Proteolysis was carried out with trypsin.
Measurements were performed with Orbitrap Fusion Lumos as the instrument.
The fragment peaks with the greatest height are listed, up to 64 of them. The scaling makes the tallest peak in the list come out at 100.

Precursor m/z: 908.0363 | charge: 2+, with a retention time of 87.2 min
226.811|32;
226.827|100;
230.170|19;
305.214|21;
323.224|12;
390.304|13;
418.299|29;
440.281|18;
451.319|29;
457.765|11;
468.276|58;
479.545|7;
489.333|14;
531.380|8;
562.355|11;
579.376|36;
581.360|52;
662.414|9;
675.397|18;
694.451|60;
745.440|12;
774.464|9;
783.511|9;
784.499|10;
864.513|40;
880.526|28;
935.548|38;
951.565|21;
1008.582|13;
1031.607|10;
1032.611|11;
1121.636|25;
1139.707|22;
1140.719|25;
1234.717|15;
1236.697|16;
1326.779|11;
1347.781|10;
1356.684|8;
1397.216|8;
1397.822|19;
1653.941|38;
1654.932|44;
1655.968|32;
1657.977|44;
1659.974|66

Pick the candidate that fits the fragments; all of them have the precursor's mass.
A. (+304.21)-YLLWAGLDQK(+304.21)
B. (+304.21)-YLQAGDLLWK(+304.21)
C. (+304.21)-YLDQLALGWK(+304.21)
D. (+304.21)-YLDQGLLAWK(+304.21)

Result: A, (+304.21)-YLLWAGLDQK(+304.21). The b and y ions that match come to 14 for A, 5 for B, 7 for C and 5 for D.

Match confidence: 99%
Marked peaks: 305.214 [intact tag], 440.281 [a1], 451.319 [y1], 468.276 [b1], 562.355 [y2-NH3], 579.376 [y2], 581.360 [b2], 694.451 [b3], 864.513 [y5], 880.526 [b4], 935.548 [y6], 951.565 [b5], 1008.582 [b6], 1121.636 [y7], 1234.717 [y8], 1236.697 [b8], 1347.781 [y9]